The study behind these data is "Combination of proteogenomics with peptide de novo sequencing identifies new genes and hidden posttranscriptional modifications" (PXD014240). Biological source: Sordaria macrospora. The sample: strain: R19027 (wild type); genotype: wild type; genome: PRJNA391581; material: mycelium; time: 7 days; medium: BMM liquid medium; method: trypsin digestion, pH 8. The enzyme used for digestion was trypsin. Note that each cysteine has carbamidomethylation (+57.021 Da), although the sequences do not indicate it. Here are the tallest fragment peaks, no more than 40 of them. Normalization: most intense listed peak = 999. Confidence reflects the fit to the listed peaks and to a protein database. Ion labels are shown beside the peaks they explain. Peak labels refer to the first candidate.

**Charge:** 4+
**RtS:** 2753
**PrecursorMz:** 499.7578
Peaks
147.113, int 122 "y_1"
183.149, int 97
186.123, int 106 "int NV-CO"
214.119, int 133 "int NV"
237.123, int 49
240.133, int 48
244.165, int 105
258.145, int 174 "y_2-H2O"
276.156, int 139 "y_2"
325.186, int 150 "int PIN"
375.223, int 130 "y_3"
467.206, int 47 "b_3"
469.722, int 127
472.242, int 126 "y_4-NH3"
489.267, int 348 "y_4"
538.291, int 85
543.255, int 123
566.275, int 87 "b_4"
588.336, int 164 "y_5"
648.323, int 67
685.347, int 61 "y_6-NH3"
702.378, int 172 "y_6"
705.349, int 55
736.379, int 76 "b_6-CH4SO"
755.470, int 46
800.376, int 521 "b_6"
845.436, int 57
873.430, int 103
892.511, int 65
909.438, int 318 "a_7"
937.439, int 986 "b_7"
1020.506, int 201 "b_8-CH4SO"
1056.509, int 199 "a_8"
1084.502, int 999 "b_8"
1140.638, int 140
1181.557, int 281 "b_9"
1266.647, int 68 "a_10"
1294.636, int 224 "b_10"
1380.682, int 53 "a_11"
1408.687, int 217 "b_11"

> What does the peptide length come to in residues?
It contains 16 residues.

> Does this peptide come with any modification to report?
Yes; oxidation on M1.

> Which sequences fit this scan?
M[Oxidation]RYVYAHFPINVNVEK, probability 99%